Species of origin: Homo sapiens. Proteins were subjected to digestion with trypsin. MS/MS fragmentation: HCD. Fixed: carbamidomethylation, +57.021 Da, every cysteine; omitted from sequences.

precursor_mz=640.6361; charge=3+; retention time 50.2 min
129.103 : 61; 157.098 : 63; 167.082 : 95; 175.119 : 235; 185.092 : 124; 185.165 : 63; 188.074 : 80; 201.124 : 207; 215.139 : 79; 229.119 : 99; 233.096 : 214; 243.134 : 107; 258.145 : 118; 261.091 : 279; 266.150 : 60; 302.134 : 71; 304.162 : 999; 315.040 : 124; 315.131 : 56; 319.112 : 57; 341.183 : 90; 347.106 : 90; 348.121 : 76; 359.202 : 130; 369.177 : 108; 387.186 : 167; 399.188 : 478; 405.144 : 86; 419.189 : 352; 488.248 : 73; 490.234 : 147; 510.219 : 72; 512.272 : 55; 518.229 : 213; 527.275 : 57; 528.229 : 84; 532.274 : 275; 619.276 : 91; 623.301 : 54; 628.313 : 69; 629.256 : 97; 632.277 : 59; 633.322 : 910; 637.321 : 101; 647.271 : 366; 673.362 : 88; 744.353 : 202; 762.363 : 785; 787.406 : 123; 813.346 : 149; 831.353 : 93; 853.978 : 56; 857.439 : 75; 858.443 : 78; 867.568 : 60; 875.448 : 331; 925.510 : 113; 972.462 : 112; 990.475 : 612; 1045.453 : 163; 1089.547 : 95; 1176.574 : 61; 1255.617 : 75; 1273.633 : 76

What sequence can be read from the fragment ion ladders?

The 3+ precursor at m/z 640.6361 corresponds to a neutral mass of 1918.886 Da.

y-ion ladder, read starting at the C-terminus, from H2O plus a proton (19.018):
y1 175.119: +156.101 = R
y2 304.162: +129.043 = E
y3 419.189: +115.027 = D
y4 532.274: +113.085 = L/I
y5 633.322: +101.048 = T
y6 762.363: +129.041 = E
y7 875.448: +113.085 = L/I
y8 990.475: +115.027 = D
y9 1089.547: +99.072 = V
y10 1176.574: +87.027 = S
y11 1273.633: +97.059 = P
From the final y ion to the full peptide (MH+): 646.26 = an unresolved gap

b ladder from the N-terminus, baseline proton = 1.007:
b2 261.091: +260.084 = a gap that may be E + M (this step gives no order)
b3 348.121: +87.030 = S
b4 405.144: +57.023 = G
b5 518.229: +113.085 = L/I
b6 647.271: +129.042 = E
b8 831.353: +184.082 = a gap that may be P + S (this step gives no order)
b10 1045.453: +214.100 = a gap that may be D + V (this step gives no order)

That gives [gap 260.084]SGLEPSVDLETLDER; these steps do not settle the rest. Mass does not tell L from I, so L stands for either.

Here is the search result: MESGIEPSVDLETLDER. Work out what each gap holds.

260.084 = ME (calculated 260.083)
Peptide mass: 1918.883 Da (calculated).

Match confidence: very strong
Explained peaks:
| m/z | ion |
|---|---|
| 304.16 | y2 |
| 633.32 | y5 |
| 762.36 | y6 |
| 990.48 | y8 |
| 399.19 | int PSVD |
| 647.27 | b6 |
| 419.19 | y3 |
| 875.45 | y7 |
| 261.09 | b2 |
| 532.27 | y4 |
| 175.12 | y1 |
| 233.10 | a2 |
| 518.23 | b5 |
| 201.12 | int DL-CO |
| 744.35 | y6-H2O |
| 387.19 | int ESGI |
| 1045.45 | b10 |
| 813.35 | b8-H2O |
| 490.23 | a5 |
| 185.09 | int PS |
| 258.15 | int SGI |
| 972.46 | y8-H2O |
| 243.13 | int IE |
| 637.32 | y11(2+) |
| 229.12 | int DL |
| 629.26 | b6-H2O |
| 1089.55 | y9 |
| 167.08 | int PS-H2O |
| 831.35 | b8 |
| 619.28 | a6 |
| 405.14 | b4 |
| 215.14 | int TL |
| 858.44 | y7-H2O iso1 |
| 348.12 | b3 |
| 1273.63 | y11 |
| 1255.62 | y11-H2O |
| 857.44 | y7-H2O |
| 302.13 | int SVD |
| 628.31 | y11-H2O(2+) |
| 157.10 | int PS-CO |
| 1176.57 | y10 |
| 512.27 | int PSVDL |